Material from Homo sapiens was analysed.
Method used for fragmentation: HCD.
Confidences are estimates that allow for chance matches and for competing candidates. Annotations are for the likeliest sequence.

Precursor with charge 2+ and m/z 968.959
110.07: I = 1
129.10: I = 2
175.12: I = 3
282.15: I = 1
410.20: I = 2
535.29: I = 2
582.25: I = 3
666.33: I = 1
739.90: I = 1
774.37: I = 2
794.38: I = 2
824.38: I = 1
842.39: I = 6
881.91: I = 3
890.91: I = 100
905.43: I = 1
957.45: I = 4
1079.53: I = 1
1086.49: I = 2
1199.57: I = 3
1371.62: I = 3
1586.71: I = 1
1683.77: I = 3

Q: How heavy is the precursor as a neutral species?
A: 1935.903 Da = 2 × (m/z − 1.00728).

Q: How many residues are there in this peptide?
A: A total of 18 residues.

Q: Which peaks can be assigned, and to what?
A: 890.91: y16++, 842.39: y15++, 957.45: y8, 1371.62: y12, 1199.57: y10, 582.25: PPSQGD internal, 1683.77: y15, 881.91: y16-H2O++, 175.12: y1, 129.10: a2, 1086.49: y9, 794.38: y7, 410.20: PPSQ internal, 535.29: y5, 282.15: PPS internal, 666.33: y6, 1586.71: y14

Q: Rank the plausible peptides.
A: GVPPSQGDLEYQMSTTAR, very strong, 99%

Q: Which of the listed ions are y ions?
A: y1, y5, y6, y7, y8, y9, y10, y12, y14, y15 and y16.

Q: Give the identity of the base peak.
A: The ion observed at m/z 890.91 is y16++. It represents the last 16 residues (PPSQGDLEYQMSTTAR), charge 2+.